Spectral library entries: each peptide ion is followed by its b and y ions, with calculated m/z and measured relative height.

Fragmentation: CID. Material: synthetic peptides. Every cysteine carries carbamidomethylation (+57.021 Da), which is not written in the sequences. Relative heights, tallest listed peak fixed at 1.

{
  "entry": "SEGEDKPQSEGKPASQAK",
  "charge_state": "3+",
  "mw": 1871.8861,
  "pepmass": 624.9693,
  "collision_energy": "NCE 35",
  "peak_list": [[217.082, 0.15, "b2"], [218.150, 0.02, "y2"], [274.103, 0.03, "b3"], [346.208, 0.02, "y3"], [372.164, 0.01, "b7²⁺"], [393.727, 0.08, "y8²⁺"], [403.146, 0.04, "b4"], [433.241, 0.01, "y4"], [501.764, 0.06, "y10²⁺"], [504.278, 0.04, "y5"], [518.173, 0.03, "b5"], [544.231, 0.03, "b10²⁺"], [565.794, 0.03, "y11²⁺"], [572.741, 0.07, "b11²⁺"], [601.330, 0.64, "y6"], [614.320, 0.27, "y12²⁺"], [646.268, 0.04, "b6"], [678.367, 0.13, "y13²⁺"], [720.834, 0.01, "b14²⁺"], [729.425, 0.01, "y7"], [735.881, 0.21, "y14²⁺"], [764.350, 0.04, "b15²⁺"], [786.447, 0.05, "y8"], [800.402, 0.05, "y15²⁺"], [828.379, 0.02, "b16²⁺"], [828.913, 1.00, "y16²⁺"], [863.898, 0.08, "b17²⁺"], [871.379, 0.10, "b8"], [893.434, 0.02, "y17²⁺"], [958.411, 0.02, "b9"], [1002.521, 0.02, "y10"], [1087.454, 0.05, "b10"], [1144.475, 0.04, "b11"], [1227.633, 0.05, "y12"]]
}

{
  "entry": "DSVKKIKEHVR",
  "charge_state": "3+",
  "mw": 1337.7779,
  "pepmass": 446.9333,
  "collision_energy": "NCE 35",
  "peak_list": [[175.119, 0.36, "y1"], [203.066, 0.14, "b2"], [206.127, 0.14, "y3²⁺"], [270.648, 0.07, "y4²⁺"], [274.187, 0.14, "y2"], [334.696, 0.14, "y5²⁺"], [391.238, 0.64, "y6²⁺"], [400.255, 0.50, "b7²⁺"], [411.246, 0.64, "y3"], [430.230, 0.14, "b4"], [455.285, 0.64, "y7²⁺"], [464.777, 0.07, "b8²⁺"], [519.333, 1.00, "y8²⁺"], [533.306, 0.14, "b9²⁺"], [540.289, 0.79, "y4"], [558.325, 0.07, "b5"], [568.867, 0.71, "y9²⁺"], [582.840, 0.29, "b10²⁺"], [612.383, 0.07, "y10²⁺"], [668.384, 0.14, "y5"], [671.409, 0.14, "b6"], [781.468, 0.07, "y6"]]
}

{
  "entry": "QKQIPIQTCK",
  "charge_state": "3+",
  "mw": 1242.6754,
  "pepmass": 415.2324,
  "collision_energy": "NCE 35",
  "peak_list": [[129.084, 0.01, "b2²⁺"], [147.113, 0.01, "y1"], [249.655, 0.02, "b4²⁺"], [268.628, 0.10, "y4²⁺"], [298.182, 0.16, "b5²⁺"], [307.143, 0.02, "y2"], [354.724, 0.26, "b6²⁺"], [373.697, 0.99, "y6²⁺"], [385.219, 0.02, "b3"], [408.191, 0.26, "y3"], [418.753, 0.02, "b7²⁺"], [430.239, 0.02, "y7²⁺"], [494.268, 0.02, "y8²⁺"], [498.303, 0.11, "b4"], [536.250, 1.00, "y4"], [549.292, 0.06, "b9²⁺"], [558.316, 0.02, "y9²⁺"], [595.356, 0.05, "b5"], [649.334, 0.13, "y5"], [708.440, 0.03, "b6"], [746.387, 0.16, "y6"]]
}

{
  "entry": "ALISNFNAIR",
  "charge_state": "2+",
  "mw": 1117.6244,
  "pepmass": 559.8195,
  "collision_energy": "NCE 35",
  "peak_list": [[175.119, 0.07, "y1"], [185.128, 0.10, "b2"], [288.203, 0.10, "y2"], [298.213, 0.12, "b3"], [359.240, 0.10, "y3"], [367.701, 0.03, "y6²⁺"], [385.245, 0.08, "b4"], [411.217, 0.01, "y7²⁺"], [467.759, 1.00, "y8²⁺"], [473.283, 0.23, "y4"], [499.287, 0.06, "b5"], [524.301, 0.05, "y9²⁺"], [620.352, 0.25, "y5"], [646.356, 0.07, "b6"], [734.394, 0.25, "y6"], [760.399, 0.04, "b7"], [821.426, 0.76, "y7"], [831.436, 0.05, "b8"], [934.510, 0.36, "y8"], [944.520, 0.10, "b9"]]
}

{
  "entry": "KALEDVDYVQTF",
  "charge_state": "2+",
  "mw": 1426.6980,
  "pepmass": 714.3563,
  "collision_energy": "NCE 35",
  "peak_list": [[267.134, 0.23, "y2"], [395.193, 0.18, "y3"], [442.266, 0.03, "b4"], [494.261, 0.08, "y4"], [517.264, 0.02, "b9²⁺"], [557.293, 0.04, "b5"], [581.293, 0.07, "b10²⁺"], [631.817, 1.00, "b11²⁺"], [656.361, 0.22, "b6"], [657.324, 0.13, "y5"], [771.388, 0.10, "b7"], [772.351, 0.14, "y6"], [871.420, 0.02, "y7"], [934.452, 0.24, "b8"], [986.447, 0.03, "y8"], [1033.520, 0.62, "b9"], [1115.489, 0.02, "y9"], [1161.579, 0.70, "b10"], [1262.626, 0.03, "b11"]]
}

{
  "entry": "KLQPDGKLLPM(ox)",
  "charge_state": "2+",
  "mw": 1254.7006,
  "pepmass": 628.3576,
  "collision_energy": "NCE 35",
  "peak_list": [[242.186, 0.05, "b2"], [263.106, 0.50, "y2"], [370.245, 0.13, "b3"], [376.190, 0.05, "y3"], [440.766, 0.02, "b8²⁺"], [443.739, 0.02, "y8²⁺"], [467.298, 0.02, "b4"], [489.274, 0.03, "y4"], [497.308, 0.05, "b9²⁺"], [507.768, 0.02, "y9²⁺"], [545.835, 0.12, "b10²⁺"], [564.310, 0.09, "y10²⁺"], [582.325, 0.11, "b5"], [617.369, 0.02, "y5"], [674.391, 0.10, "y6"], [767.441, 0.05, "b7"], [789.417, 0.02, "y7"], [880.525, 0.07, "b8"], [886.470, 0.59, "y8"], [993.609, 1.00, "b9"], [1014.529, 0.03, "y9"], [1127.613, 0.08, "y10"]]
}

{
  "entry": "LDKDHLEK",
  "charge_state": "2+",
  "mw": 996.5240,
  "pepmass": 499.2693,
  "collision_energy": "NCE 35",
  "peak_list": [[229.118, 0.08, "b2"], [276.155, 0.12, "y2"], [357.213, 0.04, "b3"], [385.214, 1.00, "y6²⁺"], [389.239, 0.12, "y3"], [426.217, 0.08, "b7²⁺"], [442.727, 0.62, "y7²⁺"], [472.240, 0.38, "b4"], [526.298, 0.38, "y4"], [609.299, 0.12, "b5"], [641.325, 0.42, "y5"], [722.383, 0.21, "b6"], [769.420, 0.25, "y6"], [851.426, 0.46, "b7"], [884.447, 0.12, "y7"]]
}

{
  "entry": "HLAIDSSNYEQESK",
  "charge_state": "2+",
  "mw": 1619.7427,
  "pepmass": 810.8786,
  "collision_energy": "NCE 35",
  "peak_list": [[234.145, 0.02, "y2"], [251.150, 0.22, "b2"], [322.187, 0.08, "b3"], [363.187, 0.02, "y3"], [435.271, 0.11, "b4"], [491.246, 0.05, "y4"], [492.717, 0.01, "y8²⁺"], [550.298, 0.22, "b5"], [620.289, 0.06, "y5"], [637.330, 0.04, "b6"], [724.362, 0.03, "b7"], [742.349, 0.03, "y13²⁺"], [783.352, 0.06, "y6"], [838.405, 0.03, "b8"], [897.395, 0.05, "y7"], [984.427, 0.10, "y8"], [1001.469, 0.08, "b9"], [1071.459, 0.40, "y9"], [1130.511, 0.11, "b10"], [1186.486, 0.47, "y10"], [1258.570, 0.06, "b11"], [1299.570, 0.32, "y11"], [1370.607, 1.00, "y12"], [1387.612, 0.12, "b12"], [1474.645, 0.05, "b13"], [1483.691, 0.10, "y13"]]
}